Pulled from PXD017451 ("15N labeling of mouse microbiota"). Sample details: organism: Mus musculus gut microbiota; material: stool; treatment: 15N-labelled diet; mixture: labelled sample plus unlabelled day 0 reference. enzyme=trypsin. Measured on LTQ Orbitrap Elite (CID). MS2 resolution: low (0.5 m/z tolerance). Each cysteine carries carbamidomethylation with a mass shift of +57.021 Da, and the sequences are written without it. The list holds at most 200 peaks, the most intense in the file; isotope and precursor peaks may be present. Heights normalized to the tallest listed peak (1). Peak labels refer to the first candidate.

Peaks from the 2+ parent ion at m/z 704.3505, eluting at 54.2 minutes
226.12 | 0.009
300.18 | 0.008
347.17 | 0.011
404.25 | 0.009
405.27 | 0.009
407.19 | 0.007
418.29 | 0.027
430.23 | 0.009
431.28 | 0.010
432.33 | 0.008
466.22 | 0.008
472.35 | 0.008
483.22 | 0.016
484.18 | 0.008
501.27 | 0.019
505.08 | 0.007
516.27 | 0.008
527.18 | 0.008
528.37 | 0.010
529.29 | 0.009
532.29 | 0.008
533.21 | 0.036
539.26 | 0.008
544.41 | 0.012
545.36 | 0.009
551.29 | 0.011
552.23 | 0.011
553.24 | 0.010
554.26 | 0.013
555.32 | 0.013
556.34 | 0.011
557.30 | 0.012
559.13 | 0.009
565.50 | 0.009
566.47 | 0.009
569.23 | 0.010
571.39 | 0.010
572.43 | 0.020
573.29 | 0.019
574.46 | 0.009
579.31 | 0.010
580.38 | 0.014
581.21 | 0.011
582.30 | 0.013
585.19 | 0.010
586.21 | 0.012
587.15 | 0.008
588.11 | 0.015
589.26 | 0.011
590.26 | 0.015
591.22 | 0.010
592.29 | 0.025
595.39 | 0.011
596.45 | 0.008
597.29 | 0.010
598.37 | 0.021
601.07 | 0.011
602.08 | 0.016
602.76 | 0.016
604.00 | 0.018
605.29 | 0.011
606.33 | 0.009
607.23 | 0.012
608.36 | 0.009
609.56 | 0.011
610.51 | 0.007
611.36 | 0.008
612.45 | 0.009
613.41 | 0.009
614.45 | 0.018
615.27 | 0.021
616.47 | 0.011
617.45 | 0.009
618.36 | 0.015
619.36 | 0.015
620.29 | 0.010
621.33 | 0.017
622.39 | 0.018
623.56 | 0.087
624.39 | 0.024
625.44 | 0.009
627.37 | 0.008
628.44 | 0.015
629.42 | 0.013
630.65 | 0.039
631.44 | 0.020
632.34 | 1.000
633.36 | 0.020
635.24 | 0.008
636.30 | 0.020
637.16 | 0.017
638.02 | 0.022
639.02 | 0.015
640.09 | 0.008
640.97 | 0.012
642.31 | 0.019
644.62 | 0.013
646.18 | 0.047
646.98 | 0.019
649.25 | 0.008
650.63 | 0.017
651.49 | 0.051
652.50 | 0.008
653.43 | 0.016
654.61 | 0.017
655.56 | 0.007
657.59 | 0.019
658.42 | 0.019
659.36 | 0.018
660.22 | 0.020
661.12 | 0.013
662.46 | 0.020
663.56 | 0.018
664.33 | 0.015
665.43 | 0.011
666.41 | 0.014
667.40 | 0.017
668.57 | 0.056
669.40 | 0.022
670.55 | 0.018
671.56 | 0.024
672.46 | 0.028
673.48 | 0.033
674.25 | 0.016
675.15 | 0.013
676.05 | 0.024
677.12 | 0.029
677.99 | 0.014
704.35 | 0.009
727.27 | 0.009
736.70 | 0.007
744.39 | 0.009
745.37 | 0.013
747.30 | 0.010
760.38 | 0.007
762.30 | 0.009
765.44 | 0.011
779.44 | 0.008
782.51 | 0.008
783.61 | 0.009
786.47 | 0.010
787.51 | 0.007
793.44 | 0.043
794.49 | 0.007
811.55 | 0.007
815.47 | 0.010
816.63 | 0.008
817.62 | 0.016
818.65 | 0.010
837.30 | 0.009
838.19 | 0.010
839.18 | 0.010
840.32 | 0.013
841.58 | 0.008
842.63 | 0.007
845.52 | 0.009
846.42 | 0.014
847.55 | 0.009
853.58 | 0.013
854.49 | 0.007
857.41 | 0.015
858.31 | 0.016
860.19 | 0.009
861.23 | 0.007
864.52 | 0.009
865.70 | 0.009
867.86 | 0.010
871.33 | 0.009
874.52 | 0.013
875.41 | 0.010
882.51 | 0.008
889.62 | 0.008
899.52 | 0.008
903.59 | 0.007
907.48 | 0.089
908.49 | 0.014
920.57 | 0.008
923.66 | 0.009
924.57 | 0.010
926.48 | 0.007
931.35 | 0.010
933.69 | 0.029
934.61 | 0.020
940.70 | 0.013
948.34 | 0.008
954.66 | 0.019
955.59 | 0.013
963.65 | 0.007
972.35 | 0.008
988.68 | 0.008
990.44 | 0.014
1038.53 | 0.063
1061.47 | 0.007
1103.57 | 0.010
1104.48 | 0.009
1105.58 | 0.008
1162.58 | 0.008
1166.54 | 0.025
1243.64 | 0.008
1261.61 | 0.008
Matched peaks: y4 at 418.29 | y5 at 533.21 | y7 at 793.44 | y8 at 907.48 | y9 at 1038.53 | y10 at 1166.54 | y11²⁺ at 632.34 | y12²⁺ at 676.05 | b6 at 615.27 | y11-H2O²⁺ at 623.56 | b6-NH3 at 598.37 | y7 iso1 at 794.49 | y8 iso1 at 908.49
Match: GSPQMNFLDATVK, probability 99%
Matched intensity: 38%
Backbone bonds with an ion: 8 of 12
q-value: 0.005
Measured neutral mass: 1406.686 Da
Termini: one end was not made by the enzyme
Order not shown by the fragments: F7-L8, A10-K13